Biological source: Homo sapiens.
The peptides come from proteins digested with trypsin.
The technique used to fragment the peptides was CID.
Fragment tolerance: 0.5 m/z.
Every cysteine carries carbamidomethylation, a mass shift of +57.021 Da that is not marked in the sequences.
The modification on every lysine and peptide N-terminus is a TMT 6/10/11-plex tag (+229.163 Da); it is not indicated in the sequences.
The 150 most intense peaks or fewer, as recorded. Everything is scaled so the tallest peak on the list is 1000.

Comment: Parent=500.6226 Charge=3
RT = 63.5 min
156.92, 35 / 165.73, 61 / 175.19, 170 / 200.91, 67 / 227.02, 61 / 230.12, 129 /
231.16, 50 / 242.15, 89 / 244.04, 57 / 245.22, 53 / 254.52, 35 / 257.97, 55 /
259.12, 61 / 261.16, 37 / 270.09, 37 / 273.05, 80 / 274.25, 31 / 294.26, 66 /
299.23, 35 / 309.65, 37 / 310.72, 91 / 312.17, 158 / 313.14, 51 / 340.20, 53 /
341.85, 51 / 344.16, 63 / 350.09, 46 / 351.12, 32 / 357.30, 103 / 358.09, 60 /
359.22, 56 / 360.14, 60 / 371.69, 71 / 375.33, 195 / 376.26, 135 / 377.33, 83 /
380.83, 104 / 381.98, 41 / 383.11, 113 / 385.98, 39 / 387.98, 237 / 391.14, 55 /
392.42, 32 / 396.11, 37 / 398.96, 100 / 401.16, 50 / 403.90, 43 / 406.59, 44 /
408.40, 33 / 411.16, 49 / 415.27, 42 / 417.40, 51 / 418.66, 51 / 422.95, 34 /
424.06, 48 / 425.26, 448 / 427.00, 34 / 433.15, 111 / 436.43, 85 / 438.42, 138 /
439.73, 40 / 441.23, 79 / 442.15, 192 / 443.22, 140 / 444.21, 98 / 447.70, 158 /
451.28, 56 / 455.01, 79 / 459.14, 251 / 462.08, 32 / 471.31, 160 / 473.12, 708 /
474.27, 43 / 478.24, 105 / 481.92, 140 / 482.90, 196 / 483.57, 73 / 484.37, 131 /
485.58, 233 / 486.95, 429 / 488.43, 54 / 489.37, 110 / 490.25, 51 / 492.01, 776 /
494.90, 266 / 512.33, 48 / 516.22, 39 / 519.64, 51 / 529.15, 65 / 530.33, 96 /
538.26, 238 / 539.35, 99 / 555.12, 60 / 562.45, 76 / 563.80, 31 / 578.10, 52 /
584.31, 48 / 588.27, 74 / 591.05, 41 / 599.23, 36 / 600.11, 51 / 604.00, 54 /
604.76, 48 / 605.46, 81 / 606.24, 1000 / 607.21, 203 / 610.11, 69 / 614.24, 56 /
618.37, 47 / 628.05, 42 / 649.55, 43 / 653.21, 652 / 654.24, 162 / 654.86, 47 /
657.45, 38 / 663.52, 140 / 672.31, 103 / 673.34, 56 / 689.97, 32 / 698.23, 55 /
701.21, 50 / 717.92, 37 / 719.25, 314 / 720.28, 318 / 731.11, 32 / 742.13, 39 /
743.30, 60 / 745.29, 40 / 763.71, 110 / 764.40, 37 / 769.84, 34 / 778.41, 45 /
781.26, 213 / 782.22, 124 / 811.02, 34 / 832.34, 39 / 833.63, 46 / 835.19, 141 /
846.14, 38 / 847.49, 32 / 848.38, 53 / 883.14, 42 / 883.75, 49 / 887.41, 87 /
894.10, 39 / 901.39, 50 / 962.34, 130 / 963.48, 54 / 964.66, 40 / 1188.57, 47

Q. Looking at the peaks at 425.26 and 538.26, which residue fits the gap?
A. Observed difference: 113.00. Matching residue: leucine or isoleucine (L/I). Residue mass: 113.08.

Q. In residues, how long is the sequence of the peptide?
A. Its length is 11 residues.

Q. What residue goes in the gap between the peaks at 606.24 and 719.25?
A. The interval measures 113.01 and matches leucine or isoleucine (L/I), residue mass 113.08.

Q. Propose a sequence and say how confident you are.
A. AASFLQDLIHR, very high

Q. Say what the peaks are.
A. 175.19 y1, 312.17 y2, 425.26 y3, 447.70 y7(2+), 459.14 b3, 481.92 b7(2+), 494.90 precursor-H2O(3+), 538.26 y4, 539.35 y4 13C, 606.24 b4, 607.21 b4 13C, 653.21 y5, 654.24 y5 13C, 663.52 b10(2+), 719.25 b5, 781.26 y6, 782.22 y6 13C, 847.49 b6, 962.34 b7, 963.48 b7 13C, 1188.57 b9